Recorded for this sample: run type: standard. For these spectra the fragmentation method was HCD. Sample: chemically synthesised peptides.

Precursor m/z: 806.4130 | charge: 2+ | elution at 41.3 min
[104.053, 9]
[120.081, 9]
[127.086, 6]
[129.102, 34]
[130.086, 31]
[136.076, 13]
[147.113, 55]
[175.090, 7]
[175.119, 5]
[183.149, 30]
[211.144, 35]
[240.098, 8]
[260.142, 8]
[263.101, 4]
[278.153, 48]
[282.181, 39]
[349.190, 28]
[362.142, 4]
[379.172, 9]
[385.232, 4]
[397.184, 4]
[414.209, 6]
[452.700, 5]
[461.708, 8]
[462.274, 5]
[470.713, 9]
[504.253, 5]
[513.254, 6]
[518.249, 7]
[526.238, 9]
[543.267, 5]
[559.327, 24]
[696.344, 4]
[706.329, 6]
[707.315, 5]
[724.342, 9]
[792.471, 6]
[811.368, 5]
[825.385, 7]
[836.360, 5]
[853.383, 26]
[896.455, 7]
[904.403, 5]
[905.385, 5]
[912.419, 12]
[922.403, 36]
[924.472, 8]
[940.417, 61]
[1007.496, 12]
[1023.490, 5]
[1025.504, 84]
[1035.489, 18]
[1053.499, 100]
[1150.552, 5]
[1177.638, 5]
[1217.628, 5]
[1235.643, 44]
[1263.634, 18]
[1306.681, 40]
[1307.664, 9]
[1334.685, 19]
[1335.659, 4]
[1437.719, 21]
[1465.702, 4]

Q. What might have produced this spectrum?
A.
- EQRFYESLPLAMK	0.99

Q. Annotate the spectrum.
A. 104.053 [immonium M]; 120.081 [immonium F]; 129.102 [y1-H2O+]; 130.086 [y1-NH3+]; 136.076 [immonium Y]; 147.113 [y1+]; 183.149 [LP-CO internal]; 211.144 [LP internal]; 240.098 [b2-H2O+]; 260.142 [y2-H2O+]; 278.153 [y2+]; 282.181 [PLA internal]; 349.190 [y3+]; 397.184 [b3-NH3+]; 414.209 [b3+]; 461.708 [b7-H2O++]; 462.274 [y4+]; 470.713 [b7++]; 518.249 [b8-H2O++]; 543.267 [b4-H2O+]; 559.327 [y5+]; 696.344 [a5+]; 706.329 [b5-H2O+]; 707.315 [b5-NH3+]; 724.342 [b5+]; 825.385 [a6+]; 836.360 [b6-NH3+]; 853.383 [b6+]; 912.419 [a7+]; 922.403 [b7-H2O+]; 940.417 [b7+]; 1025.504 [a8+]; 1035.489 [b8-H2O+]; 1053.499 [b8+]; 1150.552 [b9+]; 1235.643 [a10+]; 1263.634 [b10+]; 1437.719 [a12+]; 1465.702 [b12+]

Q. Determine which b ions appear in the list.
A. b3, b5, b6, b7, b8, b9, b10 and b12.